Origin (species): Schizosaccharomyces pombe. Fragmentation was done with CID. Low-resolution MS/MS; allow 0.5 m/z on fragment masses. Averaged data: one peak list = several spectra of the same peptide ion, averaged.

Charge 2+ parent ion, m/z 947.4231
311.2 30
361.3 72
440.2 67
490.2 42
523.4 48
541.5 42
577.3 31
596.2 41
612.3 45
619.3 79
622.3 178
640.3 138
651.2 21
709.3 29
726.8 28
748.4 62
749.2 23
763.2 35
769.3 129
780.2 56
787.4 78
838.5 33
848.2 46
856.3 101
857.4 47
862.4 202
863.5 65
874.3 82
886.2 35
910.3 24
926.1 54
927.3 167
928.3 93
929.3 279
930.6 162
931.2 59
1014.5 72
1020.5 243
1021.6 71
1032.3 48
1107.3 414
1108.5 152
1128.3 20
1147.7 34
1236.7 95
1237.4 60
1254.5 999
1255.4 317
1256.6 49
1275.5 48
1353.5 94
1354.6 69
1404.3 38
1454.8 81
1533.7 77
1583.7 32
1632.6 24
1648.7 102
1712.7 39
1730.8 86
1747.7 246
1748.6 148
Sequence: FYETVFSASNEEEDVK, probability 0.99
Calculated mass: 1892.8316 Da | Matched intensity: 76% | From protein: Transcription initiation factor TFIID subunit 3 (taf3, Q9P6P0) | Residues: 138-153 | Organism: Schizosaccharomyces pombe
Peaks accounted for:
| m/z | ion |
|---|---|
| 311.2 | b_2 |
| 361.3 | y_3 |
| 440.2 | b_3 |
| 490.2 | y_4 |
| 612.3 | a_5 |
| 619.3 | y_5 |
| 622.3 | b_5-H2O |
| 640.3 | b_5 |
| 748.4 | y_6 |
| 769.3 | b_6-H2O |
| 787.4 | b_6 |
| 856.3 | b_7-H2O |
| 862.4 | y_7 |
| 863.5 | y_7 iso1 |
| 874.3 | b_7 or y_15++ |
| 927.3 | b_8-H2O |
| 928.3 | b_8-H2O iso1 |
| 1014.5 | b_9-H2O |
| 1020.5 | y_9 |
| 1021.6 | y_9 iso1 |
| 1107.3 | y_10 |
| 1108.5 | y_10 iso1 |
| 1254.5 | y_11 |
| 1255.4 | y_11 iso1 |
| 1275.5 | b_11 |
| 1353.5 | y_12 |
| 1354.6 | y_12 iso1 |
| 1454.8 | y_13 |
| 1533.7 | b_13 |
| 1583.7 | y_14 |
| 1648.7 | b_14 |
| 1730.8 | b_15-NH3 |
| 1747.7 | b_15 |
| 1748.6 | b_15 iso1 |